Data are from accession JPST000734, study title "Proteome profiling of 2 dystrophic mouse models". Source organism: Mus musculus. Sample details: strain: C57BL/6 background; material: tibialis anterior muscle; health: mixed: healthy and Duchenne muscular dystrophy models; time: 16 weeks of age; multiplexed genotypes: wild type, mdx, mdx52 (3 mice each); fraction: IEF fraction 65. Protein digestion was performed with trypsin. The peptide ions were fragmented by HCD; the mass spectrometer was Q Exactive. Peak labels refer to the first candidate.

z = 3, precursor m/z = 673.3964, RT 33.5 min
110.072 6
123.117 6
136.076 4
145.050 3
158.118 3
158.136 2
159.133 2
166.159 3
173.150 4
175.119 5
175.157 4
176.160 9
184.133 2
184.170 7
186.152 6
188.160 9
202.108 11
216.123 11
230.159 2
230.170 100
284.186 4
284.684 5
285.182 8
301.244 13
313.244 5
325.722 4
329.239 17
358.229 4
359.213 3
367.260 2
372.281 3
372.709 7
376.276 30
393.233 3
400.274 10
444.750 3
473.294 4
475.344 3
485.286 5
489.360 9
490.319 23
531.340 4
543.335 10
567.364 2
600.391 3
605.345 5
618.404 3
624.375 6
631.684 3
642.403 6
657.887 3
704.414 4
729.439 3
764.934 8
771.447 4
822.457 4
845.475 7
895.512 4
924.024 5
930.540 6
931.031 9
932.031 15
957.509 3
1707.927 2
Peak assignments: 376.276: y1 | 490.319: y2 | 605.345: y3 | 704.414: y4 | 531.340: y5 2+ | 624.375: y7 2+ | 845.475: y11 2+ | 329.239: b1 | 400.274: b2 | 543.335: b3 | 642.403: b4 | 771.447: b5 | 957.509: b7 | 657.887: b8 2+ | 764.934: b10 2+ | 473.294: y2-NH3 | 301.244: a1 | 372.281: a2 | 230.170: whole tag
Candidate sequences:
- [TMT6plex]-VAE[Methyl]VEGEK[TMT6plex]VDNK[TMT6plex] [90%]
Modified residues: a TMT 6/10/11-plex tag on the N-terminus, methylation on E3, a TMT 6/10/11-plex tag on K8 and a TMT 6/10/11-plex tag on K12
Elemental formula: C80[13C]12H155N18[15N]3O28
Monoisotopic mass: 2017.1664 Da
Matched intensity: 54%
Backbone bonds with an ion: 10 of 11
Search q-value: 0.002
Protein: Mitochondrial proton/calcium exchanger protein (Letm1, Q9Z2I0)
Position in protein: 451-462
Species: Mus musculus
Observed mass: 2017.167 Da
Residues the ladder does not order: G6-E7